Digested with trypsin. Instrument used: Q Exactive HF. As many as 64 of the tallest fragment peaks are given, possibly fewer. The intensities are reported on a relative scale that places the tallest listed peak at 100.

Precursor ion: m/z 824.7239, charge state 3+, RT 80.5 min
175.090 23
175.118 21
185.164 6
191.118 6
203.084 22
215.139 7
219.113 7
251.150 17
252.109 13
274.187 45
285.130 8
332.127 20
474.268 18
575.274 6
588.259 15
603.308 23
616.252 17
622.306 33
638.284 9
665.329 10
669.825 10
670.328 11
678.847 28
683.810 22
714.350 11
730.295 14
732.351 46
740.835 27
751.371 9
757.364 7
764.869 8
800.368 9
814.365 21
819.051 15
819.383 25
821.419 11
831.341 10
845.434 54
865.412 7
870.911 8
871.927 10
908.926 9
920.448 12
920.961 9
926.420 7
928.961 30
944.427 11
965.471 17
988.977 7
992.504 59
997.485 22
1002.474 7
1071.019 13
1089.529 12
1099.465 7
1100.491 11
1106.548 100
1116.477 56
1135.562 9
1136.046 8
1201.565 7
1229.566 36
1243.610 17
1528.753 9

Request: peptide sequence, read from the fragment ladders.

With m/z 824.7239 and charge 3+, the precursor has a neutral mass of 2471.150 Da.

y series, C-terminal end first, starting from the mass of water plus a proton (19.018):
y1 175.118: +156.100 = R
y2 274.187: +99.069 = V
y4 474.268: +200.081 = a gap that could be A + E
y5 603.308: +129.040 = E
y6 732.351: +129.043 = E
y7 845.434: +113.083 = L/I
y8 992.504: +147.070 = F
y9 1106.548: +114.044 = N
y10 1243.610: +137.062 = H
y? 1528.753: +285.143 = a gap that could be E + R, or V + W
Subtracting the last y ion from MH+: 943.40 = an open gap

With a proton (1.007) as the starting point, the b ladder from the N-terminus reads:
b2 203.084: +202.077 = a gap that could be A + M, or D + S, or T + T
b3 332.127: +129.043 = E
b5 616.252: +284.125 = a gap that could be F + H
b6 730.295: +114.043 = N
b7 831.341: +101.046 = T
b8 944.427: +113.086 = L/I
b10 1116.477: +172.050 = a gap that could be D + G
b11 1229.566: +113.089 = L/I

These steps get as far as (202.077 Da)E(284.125 Da)NTL(172.050 Da)LHNFLEE(200.081 Da)VR, leaving the gaps open. Leu and Ile weigh the same, so both are written L.

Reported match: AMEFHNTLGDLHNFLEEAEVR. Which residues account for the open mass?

Gap 202.077 -> AM (202.078)
Gap 284.125 -> FH (284.127)
Gap 172.050 -> GD (172.048)
Gap 200.081 -> AE (200.080)
Its calculated mass is 2471.154 Da, and the precursor gives 2471.150.

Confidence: confident, 99%
Peak assignments:
- 175.090: a2
- 175.118: y1
- 203.084: b2
- 215.139: int TL
- 251.150: int LH
- 252.109: int HN
- 274.187: y2
- 332.127: b3
- 474.268: y4
- 588.259: a5
- 603.308: y5
- 616.252: b5
- 622.306: y10++
- 670.328: y11-NH3++
- 678.847: y11++
- 683.810: b12++
- 714.350: y6-H2O
- 730.295: b6
- 732.351: y6
- 740.835: b13++
- 757.364: y19+++
- 764.869: y13++
- 814.365: b14++
- 819.051: precursor-NH3+++
- 819.383: precursor-NH3+++ M+1
- 821.419: y14++
- 831.341: b7
- 845.434: y7
- 870.911: b15++
- 871.927: y15++
- 920.448: y16-NH3++
- 926.420: b8-H2O
- 928.961: y16++
- 944.427: b8
- 988.977: y17-NH3++
- 992.504: y8
- 997.485: y17++
- 1071.019: y18++
- 1089.529: y9-NH3
- 1106.548: y9
- 1116.477: b10
- 1201.565: a11
- 1229.566: b11
- 1243.610: y10
- 1528.753: y13